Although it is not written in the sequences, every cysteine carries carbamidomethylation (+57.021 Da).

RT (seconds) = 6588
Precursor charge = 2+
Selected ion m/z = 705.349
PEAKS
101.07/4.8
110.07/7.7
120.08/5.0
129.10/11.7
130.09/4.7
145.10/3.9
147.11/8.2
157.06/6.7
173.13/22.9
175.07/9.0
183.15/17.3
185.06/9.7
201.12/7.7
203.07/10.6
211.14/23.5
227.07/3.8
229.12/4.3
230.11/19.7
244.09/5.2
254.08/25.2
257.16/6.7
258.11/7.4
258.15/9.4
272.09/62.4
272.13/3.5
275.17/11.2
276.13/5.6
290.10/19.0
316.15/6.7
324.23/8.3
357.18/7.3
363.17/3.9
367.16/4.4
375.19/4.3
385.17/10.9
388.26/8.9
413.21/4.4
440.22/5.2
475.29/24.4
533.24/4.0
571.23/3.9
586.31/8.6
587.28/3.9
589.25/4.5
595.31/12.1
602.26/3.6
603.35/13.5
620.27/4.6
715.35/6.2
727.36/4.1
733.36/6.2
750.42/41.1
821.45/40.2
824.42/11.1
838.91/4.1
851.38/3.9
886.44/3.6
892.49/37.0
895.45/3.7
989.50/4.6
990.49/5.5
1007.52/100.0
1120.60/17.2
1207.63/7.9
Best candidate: N[Deamidated]SSIDAAFQSLQK, almost certain, 99%
Elemental formula: C60H96N16O23
Calculated monoisotopic mass: 1408.6834 Da
Cleavages seen: 11 of 12
Source protein: ATP synthase subunit 5, mitochondrial (ATP5, P09457)
Neutral mass: 1408.683 Da
Fragment matches:
| m/z | ion |
|---|---|
| 101.07 | immonium Q |
| 120.08 | immonium F |
| 129.10 | y1-H2O |
| 130.09 | y1-NH3 |
| 147.11 | y1 |
| 173.13 | internal-SI-CO |
| 175.07 | a2 |
| 185.06 | b2-H2O |
| 201.12 | internal-SI |
| 203.07 | b2 |
| 229.12 | internal-ID |
| 257.16 | y2-H2O |
| 258.11 | internal-DAA |
| 258.15 | y2-NH3 |
| 272.09 | b3-H2O |
| 275.17 | y2 |
| 276.13 | internal-FQ |
| 290.10 | b3 |
| 316.15 | internal-SID |
| 363.17 | internal-FQS |
| 385.17 | b4-H2O |
| 388.26 | y3 |
| 475.29 | y4 |
| 571.23 | b6-H2O |
| 589.25 | b6 |
| 603.35 | y5 |
| 750.42 | y6 |
| 821.45 | y7 |
| 892.49 | y8 |
| 989.50 | y9-H2O |
| 990.49 | y9-NH3 |
| 1007.52 | y9 |
| 1120.60 | y10 |
| 1207.63 | y11 |

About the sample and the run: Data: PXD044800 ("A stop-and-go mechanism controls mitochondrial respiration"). Organism: Saccharomyces cerevisiae. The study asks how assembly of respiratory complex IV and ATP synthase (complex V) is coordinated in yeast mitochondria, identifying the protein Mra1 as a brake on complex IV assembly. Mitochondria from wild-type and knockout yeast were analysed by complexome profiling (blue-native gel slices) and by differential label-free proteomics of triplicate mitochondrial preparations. Sample details: material: mitochondria. Enzymatic digestion was performed using trypsin. The experiment used Orbitrap Exploris 480 as its mass spectrometer.